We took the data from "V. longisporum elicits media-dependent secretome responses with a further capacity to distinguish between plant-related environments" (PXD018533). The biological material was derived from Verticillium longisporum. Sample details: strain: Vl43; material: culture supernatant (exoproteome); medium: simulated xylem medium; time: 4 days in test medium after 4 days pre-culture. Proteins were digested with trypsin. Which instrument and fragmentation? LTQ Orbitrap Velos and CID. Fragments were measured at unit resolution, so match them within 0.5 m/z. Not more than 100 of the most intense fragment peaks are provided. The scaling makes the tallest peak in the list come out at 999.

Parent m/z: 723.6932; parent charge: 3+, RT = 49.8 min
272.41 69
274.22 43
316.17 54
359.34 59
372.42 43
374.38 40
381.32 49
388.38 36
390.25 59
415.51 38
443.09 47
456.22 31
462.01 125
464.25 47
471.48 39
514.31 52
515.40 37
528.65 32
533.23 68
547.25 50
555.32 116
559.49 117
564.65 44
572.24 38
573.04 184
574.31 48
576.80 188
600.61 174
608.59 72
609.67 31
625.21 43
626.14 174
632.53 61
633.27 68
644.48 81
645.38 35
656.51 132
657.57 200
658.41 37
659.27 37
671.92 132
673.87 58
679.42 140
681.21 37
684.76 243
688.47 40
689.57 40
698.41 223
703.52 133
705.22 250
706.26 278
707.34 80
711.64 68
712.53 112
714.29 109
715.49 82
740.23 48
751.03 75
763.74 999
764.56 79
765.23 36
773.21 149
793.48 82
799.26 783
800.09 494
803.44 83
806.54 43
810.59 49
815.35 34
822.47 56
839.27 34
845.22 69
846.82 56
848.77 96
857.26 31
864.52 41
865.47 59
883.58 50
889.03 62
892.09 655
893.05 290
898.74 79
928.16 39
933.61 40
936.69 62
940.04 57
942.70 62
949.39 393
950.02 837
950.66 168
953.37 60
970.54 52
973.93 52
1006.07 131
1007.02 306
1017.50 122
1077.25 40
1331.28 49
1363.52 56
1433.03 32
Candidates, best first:
1. GTIDWAGGVIDWEHEDIKK | very strong, 99%
Chemical formula: C98H145N25O31
Precursor mass error: +1.8 ppm
Explained intensity: 33%
Backbone bonds with an ion: 8 of 18
Measured neutral mass: 2168.058 Da
Order not shown by the fragments: G1-T2, V9-I10, D11-D16, I17-K19
Fragment ions:
388.38 → y3
555.32 → b5-H2O
573.04 → b5
600.61 → y9++
644.48 → b6
645.38 → b6 13C
706.26 → y11++
763.74 → y13++
799.26 → y14++
892.09 → y15++
949.39 → y16++
970.54 → b10
1006.07 → y17++